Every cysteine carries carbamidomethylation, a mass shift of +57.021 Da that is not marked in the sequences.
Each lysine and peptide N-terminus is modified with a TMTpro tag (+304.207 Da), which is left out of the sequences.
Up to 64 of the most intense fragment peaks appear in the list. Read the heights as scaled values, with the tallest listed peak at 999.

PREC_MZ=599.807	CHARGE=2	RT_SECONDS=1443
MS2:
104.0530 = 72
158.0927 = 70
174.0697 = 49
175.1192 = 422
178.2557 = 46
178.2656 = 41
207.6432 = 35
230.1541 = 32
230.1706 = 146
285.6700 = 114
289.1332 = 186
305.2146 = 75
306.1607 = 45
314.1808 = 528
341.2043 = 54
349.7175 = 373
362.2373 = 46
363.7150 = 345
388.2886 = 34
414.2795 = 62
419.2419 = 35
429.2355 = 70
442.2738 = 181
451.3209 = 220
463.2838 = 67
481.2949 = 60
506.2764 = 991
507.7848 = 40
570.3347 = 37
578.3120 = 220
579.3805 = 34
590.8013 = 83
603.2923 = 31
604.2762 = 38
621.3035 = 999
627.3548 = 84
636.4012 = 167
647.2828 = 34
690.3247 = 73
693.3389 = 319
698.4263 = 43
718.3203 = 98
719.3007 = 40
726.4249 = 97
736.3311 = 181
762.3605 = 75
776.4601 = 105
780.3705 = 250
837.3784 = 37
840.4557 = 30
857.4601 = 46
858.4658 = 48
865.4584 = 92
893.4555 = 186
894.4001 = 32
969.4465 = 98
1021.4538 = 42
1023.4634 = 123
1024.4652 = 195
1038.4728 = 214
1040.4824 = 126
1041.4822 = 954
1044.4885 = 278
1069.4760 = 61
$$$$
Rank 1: GTN[Deamidated]DSLMR
Confidence: 99%
Runners-up: nothing close
Modifications: deamidation on N3; Calculated mass: 1197.5984 Da; Share of listed intensity explained: 47%; Backbone bonds with an ion: 7 of 7; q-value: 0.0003; Protein: Desmin (Des, P31001); Organism: Mus musculus; Order not shown by the fragments: none
Ions assigned:
104.0530: M immonium
158.0927: y1-NH3
175.1192: y1
289.1332: y2-NH3
305.2146: intact tag
306.1607: y2
362.2373: b1
419.2419: y3
463.2838: b2
506.2764: y4
578.3120: b3
590.8013: precursor-H2O++
603.2923: y5-H2O
604.2762: y5-NH3
621.3035: y5
693.3389: b4
718.3203: y6-H2O
719.3007: y6-NH3
736.3311: y6
762.3605: b5-H2O
780.3705: b5
837.3784: y7
865.4584: a6
893.4555: b6

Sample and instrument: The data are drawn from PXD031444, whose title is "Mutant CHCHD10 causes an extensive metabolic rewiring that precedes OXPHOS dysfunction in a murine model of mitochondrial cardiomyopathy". Derived from Mus musculus. Sample conditions: material: heart. Proteolysis: trypsin. Spectra were acquired by HCD fragmentation; the instrument was Orbitrap Fusion Lumos.